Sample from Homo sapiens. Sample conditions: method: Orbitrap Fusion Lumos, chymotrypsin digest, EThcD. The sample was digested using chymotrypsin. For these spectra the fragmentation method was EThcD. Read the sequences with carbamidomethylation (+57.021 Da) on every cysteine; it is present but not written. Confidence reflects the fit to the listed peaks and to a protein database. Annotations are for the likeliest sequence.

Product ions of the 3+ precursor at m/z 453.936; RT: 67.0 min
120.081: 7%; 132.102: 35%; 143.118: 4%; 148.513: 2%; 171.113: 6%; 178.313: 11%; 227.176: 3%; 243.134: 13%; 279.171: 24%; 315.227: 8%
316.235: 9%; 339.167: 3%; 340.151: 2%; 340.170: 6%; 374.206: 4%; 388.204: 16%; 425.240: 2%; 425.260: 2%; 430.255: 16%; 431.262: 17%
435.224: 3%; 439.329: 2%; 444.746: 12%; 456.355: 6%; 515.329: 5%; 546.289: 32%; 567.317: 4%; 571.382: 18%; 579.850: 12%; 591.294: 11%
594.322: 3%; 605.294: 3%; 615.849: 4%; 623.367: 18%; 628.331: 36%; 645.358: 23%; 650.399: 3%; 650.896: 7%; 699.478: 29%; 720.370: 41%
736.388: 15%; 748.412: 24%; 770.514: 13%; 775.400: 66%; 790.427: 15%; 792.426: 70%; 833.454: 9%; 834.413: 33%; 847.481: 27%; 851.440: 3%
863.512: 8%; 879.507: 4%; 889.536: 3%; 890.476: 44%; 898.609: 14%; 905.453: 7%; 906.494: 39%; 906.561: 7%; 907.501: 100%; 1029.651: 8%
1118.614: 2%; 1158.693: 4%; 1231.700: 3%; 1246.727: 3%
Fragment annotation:
132.10 → y1 +L
567.32 → y10++
591.29 → z5
790.43 → z7 +KA
905.45 → z8 +D
615.85 → z11++ +LVI
227.18 → b2 +IL
439.33 → b4 +VI
456.36 → c4
571.38 → c5 +D
699.48 → c6 +K
770.51 → c7 +A
898.61 → c8 +K
1029.65 → c9 +M
515.33 → c9++
1158.69 → c10 +E
579.85 → c10++
623.37 → c11++ +S
1118.61 → z10+H
1231.70 → z11+H
Proposed sequence: ILVIDKAKMESL (high, 99%)
Formula: C61H110N14O18S | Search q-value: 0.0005 | Neutral mass: 1358.786 Da | Order not shown by the fragments: V3-I4